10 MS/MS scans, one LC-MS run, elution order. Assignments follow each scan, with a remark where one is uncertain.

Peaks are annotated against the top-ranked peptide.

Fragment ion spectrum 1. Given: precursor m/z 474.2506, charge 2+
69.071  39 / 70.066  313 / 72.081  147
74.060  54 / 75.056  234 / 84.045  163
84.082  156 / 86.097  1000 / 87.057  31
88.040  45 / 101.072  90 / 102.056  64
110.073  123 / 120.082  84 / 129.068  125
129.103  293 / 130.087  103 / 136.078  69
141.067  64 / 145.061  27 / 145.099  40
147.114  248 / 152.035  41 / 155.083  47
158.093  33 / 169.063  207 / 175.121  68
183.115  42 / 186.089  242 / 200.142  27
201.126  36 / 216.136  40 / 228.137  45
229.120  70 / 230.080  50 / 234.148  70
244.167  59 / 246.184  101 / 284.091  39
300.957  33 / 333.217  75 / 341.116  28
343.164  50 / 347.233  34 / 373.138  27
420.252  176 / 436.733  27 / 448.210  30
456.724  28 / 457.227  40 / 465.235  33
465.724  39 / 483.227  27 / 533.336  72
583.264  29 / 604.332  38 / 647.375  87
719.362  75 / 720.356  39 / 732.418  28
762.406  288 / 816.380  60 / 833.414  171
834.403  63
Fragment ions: {"y1": 147.114, "y2": 246.184, "y3": 333.217, "y4": 420.252, "y5": 533.336, "y6": 647.375, "y7": 762.406, "b2": 186.089, "y1-H2O": 129.103, "y1-NH3": 130.087, "y8-H2O(2+)": 436.733, "b2-NH3": 169.063, "b3-NH3": 284.091, "a2": 158.093, "int LS-H2O": 183.115, "int NL-CO": 200.142, "int LS": 201.126, "int NL": 228.137, "int DN": 230.080, "int DNL": 343.164, "imm. V": 72.081, "imm. Q-NH3": 84.045, "imm. K-NH3": 84.082, "imm. L/I": 86.097, "imm. N": 87.057, "imm. D": 88.040, "imm. Q": 101.072}
Ranked matches:
1) GQDNLSSVK	high
Molecular formula: C38H66N12O16; Calculated monoisotopic mass: 946.4720 Da; Intensity explained: 61%; From protein: Endoplasmic reticulum resident protein 29 (ERP29, P30040); Precursor neutral mass: 946.487 Da; Cleavage: one end was not made by the enzyme

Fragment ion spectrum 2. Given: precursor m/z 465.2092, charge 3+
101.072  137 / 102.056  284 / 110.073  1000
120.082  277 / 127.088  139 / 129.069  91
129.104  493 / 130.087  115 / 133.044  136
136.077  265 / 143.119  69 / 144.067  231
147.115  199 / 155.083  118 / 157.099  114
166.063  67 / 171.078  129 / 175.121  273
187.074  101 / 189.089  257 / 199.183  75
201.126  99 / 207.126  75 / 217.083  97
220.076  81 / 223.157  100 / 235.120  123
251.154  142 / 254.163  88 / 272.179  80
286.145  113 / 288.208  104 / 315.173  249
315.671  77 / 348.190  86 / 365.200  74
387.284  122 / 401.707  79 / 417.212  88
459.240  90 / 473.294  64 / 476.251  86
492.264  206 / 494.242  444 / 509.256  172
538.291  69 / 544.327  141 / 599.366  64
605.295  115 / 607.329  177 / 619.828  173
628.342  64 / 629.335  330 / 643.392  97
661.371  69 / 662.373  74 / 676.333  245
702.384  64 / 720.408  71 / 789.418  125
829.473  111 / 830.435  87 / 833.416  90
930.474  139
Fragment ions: {"y1": 175.121, "y2": 272.179, "y4": 492.264, "y7": 833.416, "y7(2+)": 417.212, "y8": 930.474, "y9(2+)": 509.256, "b2": 217.083, "y2-H2O": 254.163, "a2": 189.089, "imm. H": 110.073, "imm. F": 120.082, "imm. C(cam)": 133.044, "imm. Y": 136.077}
Ranked matches:
1) DTC[+57.0215]SPGFHGYPR	fairly high
Molecular formula: C60H84N18O19S; Calculated monoisotopic mass: 1392.5881 Da; Intensity explained: 32%; From protein: Laminin subunit alpha-5 (LAMA5, O15230); Precursor neutral mass: 1392.606 Da; Cleavage: one end was not made by the enzyme

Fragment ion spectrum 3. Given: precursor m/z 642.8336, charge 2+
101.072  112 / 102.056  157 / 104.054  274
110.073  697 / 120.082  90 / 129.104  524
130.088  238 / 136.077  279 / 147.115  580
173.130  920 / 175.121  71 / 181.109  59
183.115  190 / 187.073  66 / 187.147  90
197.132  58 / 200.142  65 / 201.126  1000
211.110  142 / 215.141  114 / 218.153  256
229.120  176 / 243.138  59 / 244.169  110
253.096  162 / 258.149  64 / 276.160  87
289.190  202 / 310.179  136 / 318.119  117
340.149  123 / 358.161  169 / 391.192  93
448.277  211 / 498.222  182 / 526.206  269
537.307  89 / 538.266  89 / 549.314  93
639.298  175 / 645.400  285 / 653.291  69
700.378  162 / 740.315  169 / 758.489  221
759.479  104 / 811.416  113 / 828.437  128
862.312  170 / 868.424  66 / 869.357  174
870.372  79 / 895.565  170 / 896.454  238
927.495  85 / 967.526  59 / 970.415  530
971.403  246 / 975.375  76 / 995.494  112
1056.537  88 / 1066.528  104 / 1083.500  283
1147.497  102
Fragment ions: {"y1": 147.115, "y4": 537.307, "y5": 700.378, "y6": 828.437, "y7": 927.495, "y8": 1056.537, "b2": 229.120, "b3": 358.161, "y1-H2O": 129.104, "y1-NH3": 130.088, "y6-NH3": 811.416, "b2-H2O": 211.110, "b3-H2O": 340.149, "a1": 102.056, "a2": 201.126, "imm. Q": 101.072, "imm. Y": 136.077}
Ranked matches:
1) EVEVQYYNIK	high
Molecular formula: C59H89N13O19; Calculated monoisotopic mass: 1283.6398 Da; Intensity explained: 34%; Precursor neutral mass: 1283.653 Da; Cleavage: one end was not made by the enzyme

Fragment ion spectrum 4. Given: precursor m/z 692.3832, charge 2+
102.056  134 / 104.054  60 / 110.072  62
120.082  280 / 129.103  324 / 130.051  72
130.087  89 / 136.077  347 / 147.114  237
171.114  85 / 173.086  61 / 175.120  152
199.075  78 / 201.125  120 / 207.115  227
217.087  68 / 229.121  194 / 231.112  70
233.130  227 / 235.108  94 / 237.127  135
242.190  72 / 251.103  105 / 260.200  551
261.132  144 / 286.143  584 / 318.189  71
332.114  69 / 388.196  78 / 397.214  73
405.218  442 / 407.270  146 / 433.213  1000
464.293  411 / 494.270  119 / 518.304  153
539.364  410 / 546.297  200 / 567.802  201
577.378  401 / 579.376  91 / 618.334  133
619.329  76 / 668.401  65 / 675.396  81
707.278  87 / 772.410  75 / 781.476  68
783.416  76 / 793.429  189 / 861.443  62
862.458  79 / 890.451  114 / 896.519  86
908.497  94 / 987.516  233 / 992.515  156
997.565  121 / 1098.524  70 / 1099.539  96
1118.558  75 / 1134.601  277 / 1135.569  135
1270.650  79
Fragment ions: {"y1": 147.114, "y5": 539.364, "y6": 668.401, "y7": 781.476, "y8": 896.519, "y9": 997.565, "y12": 1270.650, "b2": 171.114, "y1-H2O": 129.103, "y1-NH3": 130.087, "imm. E": 102.056}
Ranked matches:
1) IGSETDLEPPVVK	fairly high
Molecular formula: C61H102N14O22; Calculated monoisotopic mass: 1382.7293 Da; Intensity explained: 16%; From protein: Protein phosphatase 1 regulatory subunit 12A (PPP1R12A, O14974); Precursor neutral mass: 1382.752 Da; Cleavage: one end was not made by the enzyme

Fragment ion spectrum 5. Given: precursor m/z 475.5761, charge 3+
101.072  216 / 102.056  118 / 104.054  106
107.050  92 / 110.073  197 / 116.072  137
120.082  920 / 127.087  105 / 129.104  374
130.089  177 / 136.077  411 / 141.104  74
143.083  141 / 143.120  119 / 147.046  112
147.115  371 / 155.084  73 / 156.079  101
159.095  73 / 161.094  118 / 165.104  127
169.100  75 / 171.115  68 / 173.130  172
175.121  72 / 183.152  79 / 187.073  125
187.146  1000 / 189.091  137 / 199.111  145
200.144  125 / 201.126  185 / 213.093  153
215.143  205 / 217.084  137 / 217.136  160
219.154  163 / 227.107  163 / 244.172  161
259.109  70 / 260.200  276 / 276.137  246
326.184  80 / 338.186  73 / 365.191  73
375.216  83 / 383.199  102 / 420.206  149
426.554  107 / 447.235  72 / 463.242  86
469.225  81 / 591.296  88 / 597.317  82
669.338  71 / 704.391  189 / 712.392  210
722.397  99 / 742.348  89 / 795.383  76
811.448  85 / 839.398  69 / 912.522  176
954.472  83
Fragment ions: {"y1": 156.079, "y3": 326.184, "y4": 463.242, "y9": 954.472, "a2": 217.136, "imm. E": 102.056, "imm. H": 110.073, "imm. F": 120.082, "imm. Y": 136.077}
Ranked matches:
1) FPPEASGYLHIGH	low
Precursor neutral mass: 1423.706 Da

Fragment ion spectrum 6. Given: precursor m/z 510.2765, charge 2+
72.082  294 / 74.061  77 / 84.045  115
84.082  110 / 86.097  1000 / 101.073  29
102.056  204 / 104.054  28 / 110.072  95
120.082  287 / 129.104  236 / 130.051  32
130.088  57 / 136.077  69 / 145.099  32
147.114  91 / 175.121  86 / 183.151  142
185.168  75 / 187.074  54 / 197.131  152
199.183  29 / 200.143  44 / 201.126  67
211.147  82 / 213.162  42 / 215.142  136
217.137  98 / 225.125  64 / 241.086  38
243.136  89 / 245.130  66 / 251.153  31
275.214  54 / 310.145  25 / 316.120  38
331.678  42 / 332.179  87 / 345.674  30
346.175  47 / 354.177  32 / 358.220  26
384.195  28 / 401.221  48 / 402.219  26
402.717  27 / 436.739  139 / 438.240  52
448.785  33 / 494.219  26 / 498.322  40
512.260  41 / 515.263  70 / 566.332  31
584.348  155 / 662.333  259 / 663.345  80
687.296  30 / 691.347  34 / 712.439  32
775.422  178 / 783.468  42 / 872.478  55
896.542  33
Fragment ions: {"y1": 175.121, "y3": 401.221, "y4": 515.263, "y5": 662.333, "y6": 775.422, "y7": 872.478, "y7(2+)": 436.739, "b2": 245.130, "b3": 358.220, "y3-NH3": 384.195, "a2": 217.137, "imm. E-H2O": 84.045, "imm. L/I": 86.097, "imm. E": 102.056, "imm. F": 120.082}
Ranked matches:
1) FPIFNPER	high
Molecular formula: C49H70N12O12; Calculated monoisotopic mass: 1018.5236 Da; Intensity explained: 45%; From protein: Mitochondrial genome maintenance exonuclease 1 (MGME1, Q9BQP7); Precursor neutral mass: 1018.538 Da; Cleavage: one end was not made by the enzyme

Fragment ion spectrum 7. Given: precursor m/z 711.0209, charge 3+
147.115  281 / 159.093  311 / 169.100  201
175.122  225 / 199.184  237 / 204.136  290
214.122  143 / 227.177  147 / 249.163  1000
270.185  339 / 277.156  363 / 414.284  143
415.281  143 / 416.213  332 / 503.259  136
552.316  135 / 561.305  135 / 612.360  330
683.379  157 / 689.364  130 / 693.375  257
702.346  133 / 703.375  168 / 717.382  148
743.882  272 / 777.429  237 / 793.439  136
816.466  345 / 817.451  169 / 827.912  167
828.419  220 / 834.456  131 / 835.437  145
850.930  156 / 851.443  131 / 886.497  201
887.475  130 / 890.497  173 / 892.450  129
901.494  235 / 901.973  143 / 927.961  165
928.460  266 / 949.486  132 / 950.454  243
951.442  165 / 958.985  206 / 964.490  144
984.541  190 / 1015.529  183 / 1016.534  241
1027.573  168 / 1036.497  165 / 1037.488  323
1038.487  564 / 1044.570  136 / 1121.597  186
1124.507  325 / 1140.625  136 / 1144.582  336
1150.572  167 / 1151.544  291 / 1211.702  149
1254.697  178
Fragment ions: {"y1": 147.115, "y2": 204.136, "y4": 416.213, "y7": 717.382, "y8": 816.466, "y9": 887.475, "y10": 984.541, "y16(2+)": 827.912, "y18(2+)": 927.961, "b2": 277.156, "a2": 249.163, "y16(2+) isotope": 828.419, "y18(2+) isotope": 928.460}
Ranked matches:
1) YIAEPSMHSMPAVTLSPN[+0.9840]GK	fairly high
Molecular formula: C93H147N23O30S2; Calculated monoisotopic mass: 2130.0126 Da; Intensity explained: 28%; From protein: Pre-mRNA-processing factor 17 (CDC40, O60508); Precursor neutral mass: 2130.041 Da

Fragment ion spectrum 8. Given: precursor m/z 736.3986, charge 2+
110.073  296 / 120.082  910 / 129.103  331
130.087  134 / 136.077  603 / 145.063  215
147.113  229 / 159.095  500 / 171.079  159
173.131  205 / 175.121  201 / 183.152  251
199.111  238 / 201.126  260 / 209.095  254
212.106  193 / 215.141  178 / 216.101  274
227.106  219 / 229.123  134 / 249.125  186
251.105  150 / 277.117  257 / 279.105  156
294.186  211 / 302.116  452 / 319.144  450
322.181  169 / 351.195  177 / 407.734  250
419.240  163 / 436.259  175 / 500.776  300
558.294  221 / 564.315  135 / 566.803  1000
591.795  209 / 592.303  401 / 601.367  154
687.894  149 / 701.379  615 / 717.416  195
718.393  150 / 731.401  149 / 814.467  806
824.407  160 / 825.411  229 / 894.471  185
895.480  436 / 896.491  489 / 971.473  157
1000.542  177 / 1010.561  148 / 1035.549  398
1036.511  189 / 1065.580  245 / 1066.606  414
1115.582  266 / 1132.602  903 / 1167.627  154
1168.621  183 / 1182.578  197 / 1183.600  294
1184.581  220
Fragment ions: {"y2": 319.144, "y6": 825.411, "y8": 1035.549, "y9": 1132.602, "y9(2+)": 566.803, "b2": 227.106, "y2-NH3": 302.116, "y9-NH3": 1115.582, "y9-NH3(2+)": 558.294, "b2-H2O": 209.095, "b3-H2O": 322.181, "a2": 199.111, "int PPIQ": 436.259, "int PPIQQH": 701.379, "int PIQQHI": 717.416, "imm. H": 110.073, "imm. W": 159.095}
Ranked matches:
1) EPLPPIQQHIWN	fairly high
Molecular formula: C69H102N18O18; Calculated monoisotopic mass: 1470.7619 Da; Intensity explained: 36%; From protein: X-ray repair cross-complementing protein 5 (XRCC5, P13010); Precursor neutral mass: 1470.783 Da; Cleavage: one end was not made by the enzyme

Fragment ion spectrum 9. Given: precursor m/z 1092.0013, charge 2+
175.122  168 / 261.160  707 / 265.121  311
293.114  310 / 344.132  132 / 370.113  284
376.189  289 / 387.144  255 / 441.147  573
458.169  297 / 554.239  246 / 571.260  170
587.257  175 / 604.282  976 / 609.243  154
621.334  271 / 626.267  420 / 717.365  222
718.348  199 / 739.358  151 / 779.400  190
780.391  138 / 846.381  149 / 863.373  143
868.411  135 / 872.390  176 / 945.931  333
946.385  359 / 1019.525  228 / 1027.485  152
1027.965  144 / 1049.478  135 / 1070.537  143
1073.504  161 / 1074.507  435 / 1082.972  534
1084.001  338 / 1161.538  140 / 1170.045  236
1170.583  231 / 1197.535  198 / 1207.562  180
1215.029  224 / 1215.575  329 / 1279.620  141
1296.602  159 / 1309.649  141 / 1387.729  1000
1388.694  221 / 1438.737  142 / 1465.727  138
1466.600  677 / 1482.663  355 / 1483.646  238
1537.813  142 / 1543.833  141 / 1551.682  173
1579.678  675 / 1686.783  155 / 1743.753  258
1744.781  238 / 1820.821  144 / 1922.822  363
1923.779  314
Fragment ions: {"y2": 261.160, "y3": 376.189, "y5": 604.282, "y6": 717.365, "y10": 1197.535, "y11": 1296.602, "y13": 1482.663, "y15": 1686.783, "y16": 1743.753, "y16(2+)": 872.390, "y17(2+)": 945.931, "b2": 293.114, "b13": 1466.600, "b14": 1579.678, "b17": 1922.822, "y5-NH3": 587.257, "a2": 265.121, "precursor-H2O(2+)": 1082.972, "int PMDN": 458.169}
Ranked matches:
1) EYFGGFGEVESIELPMDNK, carrying a sodium ion in place of a proton (+21.982 Da) at an undetermined site	fairly high
From protein: Heterogeneous nuclear ribonucleoprotein D0 (HNRNPD, Q14103); Precursor neutral mass: 2181.988 Da

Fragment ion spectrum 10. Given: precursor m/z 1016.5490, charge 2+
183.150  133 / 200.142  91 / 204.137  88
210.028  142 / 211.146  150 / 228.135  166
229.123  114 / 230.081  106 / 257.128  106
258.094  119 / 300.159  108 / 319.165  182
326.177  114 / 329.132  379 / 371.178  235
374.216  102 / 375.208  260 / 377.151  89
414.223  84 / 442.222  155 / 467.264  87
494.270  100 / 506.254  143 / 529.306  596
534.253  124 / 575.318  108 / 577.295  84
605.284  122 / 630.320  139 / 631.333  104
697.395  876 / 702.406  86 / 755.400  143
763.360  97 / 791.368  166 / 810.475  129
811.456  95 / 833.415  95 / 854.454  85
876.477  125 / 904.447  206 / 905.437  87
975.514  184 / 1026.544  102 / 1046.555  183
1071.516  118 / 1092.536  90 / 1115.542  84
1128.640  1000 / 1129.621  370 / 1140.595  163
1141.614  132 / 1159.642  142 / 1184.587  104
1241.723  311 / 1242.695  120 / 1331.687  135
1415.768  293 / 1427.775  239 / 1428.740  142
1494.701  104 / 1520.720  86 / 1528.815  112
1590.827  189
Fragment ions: {"y6": 702.406, "y10": 1128.640, "y11": 1241.723, "y12": 1427.775, "y13": 1590.827, "b3": 329.132, "b4": 442.222, "b5": 605.284, "b6": 791.368, "b7": 904.447, "a4": 414.223, "int PC[+57.0215]I": 371.178, "int PC[+57.0215]IYWL": 833.415}
Ranked matches:
1) APC[+57.0215]IYWLPLTDSQIVQK	low
Precursor neutral mass: 2031.083 Da

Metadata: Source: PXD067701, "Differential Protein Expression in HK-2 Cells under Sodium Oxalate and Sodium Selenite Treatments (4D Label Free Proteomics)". Organism: Homo sapiens. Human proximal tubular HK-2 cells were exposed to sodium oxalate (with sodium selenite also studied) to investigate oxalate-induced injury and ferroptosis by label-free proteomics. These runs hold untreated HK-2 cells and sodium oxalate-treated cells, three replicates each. Sample details: strain: HK-2; material: cells. The proteins were cleaved with trypsin. Spectra were acquired by HCD fragmentation; the instrument was Q Exactive.